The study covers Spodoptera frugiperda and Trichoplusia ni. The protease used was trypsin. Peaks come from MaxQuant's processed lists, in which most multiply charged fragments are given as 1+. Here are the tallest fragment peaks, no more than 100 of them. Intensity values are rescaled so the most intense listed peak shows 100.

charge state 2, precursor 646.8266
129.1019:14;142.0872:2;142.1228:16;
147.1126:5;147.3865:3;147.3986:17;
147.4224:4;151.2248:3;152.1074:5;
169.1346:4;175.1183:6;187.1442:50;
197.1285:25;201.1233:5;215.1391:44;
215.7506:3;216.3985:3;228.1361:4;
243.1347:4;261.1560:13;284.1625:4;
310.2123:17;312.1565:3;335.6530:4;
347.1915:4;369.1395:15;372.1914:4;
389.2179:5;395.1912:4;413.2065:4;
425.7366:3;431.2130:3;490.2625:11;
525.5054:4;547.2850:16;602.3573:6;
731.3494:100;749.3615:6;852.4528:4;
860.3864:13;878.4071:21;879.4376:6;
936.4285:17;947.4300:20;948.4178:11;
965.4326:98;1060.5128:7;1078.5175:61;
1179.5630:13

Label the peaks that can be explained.
147.1126 is y1 +K, 261.1560 is y2 +N, 389.2179 is y3 +Q, 490.2625 is y4 +T, 547.2850 is y5 +G, 749.3615 is y6 +W(ox), 878.4071 is y7 +E, 965.4326 is y8 +S, 1078.5175 is y9 +L, 1179.5630 is y10 +T, 215.1391 is b2 +LT, 129.1019 is y1-18, 372.1914 is y3-17, 731.3494 is y6-18, 860.3864 is y7-18, 947.4300 is y8-18, 948.4178 is y8-17, 1060.5128 is y9-18, 197.1285 is b2-18, 310.2123 is b3-18, 187.1442 is a2, 201.1233 is internal LS, 431.2130 is internal TLSE

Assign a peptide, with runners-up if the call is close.
LTLSEW(ox)GTQNK
How sure: very likely
Also possible: nothing close

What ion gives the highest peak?
The peak at m/z 731.3494 comes from y6-18, that is, the last 6 residues (WGTQNK), charge 1+ after loss of water.

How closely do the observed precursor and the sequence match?
Error in ppm: -1.7 (calculated m/z 646.8277).